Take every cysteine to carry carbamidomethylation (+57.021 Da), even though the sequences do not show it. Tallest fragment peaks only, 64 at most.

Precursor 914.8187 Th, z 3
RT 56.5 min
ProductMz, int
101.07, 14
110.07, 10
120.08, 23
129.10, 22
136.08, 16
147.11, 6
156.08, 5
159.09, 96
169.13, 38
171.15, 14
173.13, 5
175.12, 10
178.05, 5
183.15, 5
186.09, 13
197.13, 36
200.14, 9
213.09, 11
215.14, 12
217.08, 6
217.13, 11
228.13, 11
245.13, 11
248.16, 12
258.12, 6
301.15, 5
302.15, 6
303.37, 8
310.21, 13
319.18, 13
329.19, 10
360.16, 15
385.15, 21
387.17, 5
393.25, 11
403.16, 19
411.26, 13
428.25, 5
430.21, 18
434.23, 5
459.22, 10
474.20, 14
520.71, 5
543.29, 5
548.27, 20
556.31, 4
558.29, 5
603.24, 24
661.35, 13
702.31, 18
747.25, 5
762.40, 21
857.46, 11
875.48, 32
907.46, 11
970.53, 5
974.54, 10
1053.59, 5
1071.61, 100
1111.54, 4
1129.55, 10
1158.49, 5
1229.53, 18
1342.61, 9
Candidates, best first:
* DTWAEVKPTTPFGQLPVLTINGETK - very strong
Theoretical neutral mass: 2741.4276 Da
Mass error: +2.4 ppm
Cleavages seen: 14 of 24
Order not shown by the fragments: D1-T2, K7-T10, P11-L15, P16-V17, G22-E23
Matched peaks: 1071.61 y10; 159.09 W immonium; 169.13 internal PV-CO; 197.13 internal PV; 875.48 y8; 603.24 b5; 120.08 F immonium; 129.10 y1-H2O; 385.15 b3-H2O; 762.40 y7; 548.27 y5; 403.16 b3; 702.31 b6; 430.21 internal PFGQ; 474.20 b4; 101.07 Q immonium; 411.26 internal PVLT; 310.21 internal LPV; 661.35 y6; 186.09 internal GQ; 248.16 y2; 215.14 internal LT; 245.13 internal PF; 228.13 internal IN; 217.13 internal PF-CO; 1129.55 b10; 200.14 internal IN-CO; 217.08 b2; 258.12 internal WA; 147.11 y1; 302.15 internal PFG; 543.29 internal PFGQL; 387.17 internal WAE; 1053.59 y10-H2O; 428.25 internal AEVK; 434.23 y4; 1111.54 b10-H2O

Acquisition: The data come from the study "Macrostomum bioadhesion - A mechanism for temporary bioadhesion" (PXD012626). Organism(s): Macrostomum lignano. The sample: strain: DV1; material: tail tissue; extract: deglycosylated. Proteins were proteolysed with trypsin. Data were collected with HCD fragmentation on Q Exactive.